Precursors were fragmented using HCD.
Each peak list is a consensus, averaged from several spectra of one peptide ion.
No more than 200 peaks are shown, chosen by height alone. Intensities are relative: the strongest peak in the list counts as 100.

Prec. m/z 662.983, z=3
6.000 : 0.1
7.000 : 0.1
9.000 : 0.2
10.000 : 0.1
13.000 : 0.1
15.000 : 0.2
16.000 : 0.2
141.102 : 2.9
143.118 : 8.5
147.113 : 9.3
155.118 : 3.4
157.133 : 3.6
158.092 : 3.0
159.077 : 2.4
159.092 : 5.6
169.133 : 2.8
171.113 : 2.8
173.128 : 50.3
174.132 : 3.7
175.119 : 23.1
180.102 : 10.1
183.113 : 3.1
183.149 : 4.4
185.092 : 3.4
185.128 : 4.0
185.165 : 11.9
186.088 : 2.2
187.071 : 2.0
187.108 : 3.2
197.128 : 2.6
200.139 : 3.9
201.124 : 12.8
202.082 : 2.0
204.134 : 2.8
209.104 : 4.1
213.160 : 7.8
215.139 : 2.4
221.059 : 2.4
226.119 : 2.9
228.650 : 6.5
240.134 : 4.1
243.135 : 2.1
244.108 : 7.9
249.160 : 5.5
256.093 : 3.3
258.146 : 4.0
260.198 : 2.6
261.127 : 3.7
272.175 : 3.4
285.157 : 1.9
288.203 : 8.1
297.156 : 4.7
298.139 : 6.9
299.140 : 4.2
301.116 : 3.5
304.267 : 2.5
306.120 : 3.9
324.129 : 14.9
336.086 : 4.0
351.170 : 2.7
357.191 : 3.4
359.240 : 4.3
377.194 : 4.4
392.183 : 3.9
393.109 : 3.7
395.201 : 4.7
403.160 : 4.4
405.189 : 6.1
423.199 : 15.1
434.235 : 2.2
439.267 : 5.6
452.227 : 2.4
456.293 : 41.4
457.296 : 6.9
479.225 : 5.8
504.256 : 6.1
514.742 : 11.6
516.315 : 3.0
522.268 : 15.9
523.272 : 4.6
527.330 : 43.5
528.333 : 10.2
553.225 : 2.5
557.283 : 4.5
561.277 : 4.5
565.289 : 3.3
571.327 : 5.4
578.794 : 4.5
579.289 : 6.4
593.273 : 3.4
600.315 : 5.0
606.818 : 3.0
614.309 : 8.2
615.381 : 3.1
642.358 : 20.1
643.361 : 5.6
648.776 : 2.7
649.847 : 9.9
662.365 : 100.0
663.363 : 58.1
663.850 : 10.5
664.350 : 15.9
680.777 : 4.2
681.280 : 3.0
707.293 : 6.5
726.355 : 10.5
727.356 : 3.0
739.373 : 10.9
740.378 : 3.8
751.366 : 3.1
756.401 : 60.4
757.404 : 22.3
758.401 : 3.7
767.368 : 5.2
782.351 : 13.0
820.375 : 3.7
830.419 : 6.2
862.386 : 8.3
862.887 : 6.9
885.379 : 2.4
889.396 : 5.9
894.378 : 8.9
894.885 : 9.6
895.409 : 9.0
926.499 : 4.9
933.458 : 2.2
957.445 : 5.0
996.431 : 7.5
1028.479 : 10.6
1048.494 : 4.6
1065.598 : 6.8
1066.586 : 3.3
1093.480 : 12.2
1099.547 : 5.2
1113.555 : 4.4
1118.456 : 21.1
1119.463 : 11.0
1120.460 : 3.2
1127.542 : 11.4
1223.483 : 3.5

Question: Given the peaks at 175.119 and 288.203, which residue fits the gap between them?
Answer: Gap: 113.084 | Match: leucine or isoleucine (L/I) | Residue mass: 113.084

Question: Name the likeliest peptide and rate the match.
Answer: EGHVVGFM[+31.9898]GDGINDAPALR, 0.99

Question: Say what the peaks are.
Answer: y1 175.119, y2 288.203, y3 359.240, y4 456.293, y4^2 228.650, y5 527.330, y6 642.358, y7 756.401, y9 926.499, b2 187.071, b3 324.129, b4 423.199, b5 522.268, b6 579.289, b7 726.355, b8 889.396, b11 1118.456, y1-NH3 158.092, y4-NH3 439.267, y7-NH3 739.373, b3-H2O 306.120, b4-H2O 405.189, b5-H2O 504.256, b6-H2O 561.277, a2 159.077, a4 395.201, GI-CO internal 143.118, AL-CO internal 157.133, GI internal 171.113, AL internal 185.128, M[+31.9898]G internal 221.059, APA internal 240.134, GIN internal 285.157, NDA internal 301.116, M[+31.9898]GD internal 336.086, M[+31.9898]GDG internal 393.109, y4 iso1 457.296, b5 iso1 523.272, y5 iso1 528.333, y6 iso1 643.361, b7 iso1 727.356, y7-NH3 iso1 740.378, y7 iso1 757.404, y7 iso2 758.401, b11 iso1 1119.463, b11 iso2 1120.460

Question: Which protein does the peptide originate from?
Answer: Magnesium-transporting ATPase, P-type 1 (mgtA, P0ABB8), residues 632 to 650.

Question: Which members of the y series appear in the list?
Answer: y1, y2, y3, y4, y5, y6, y7 and y9.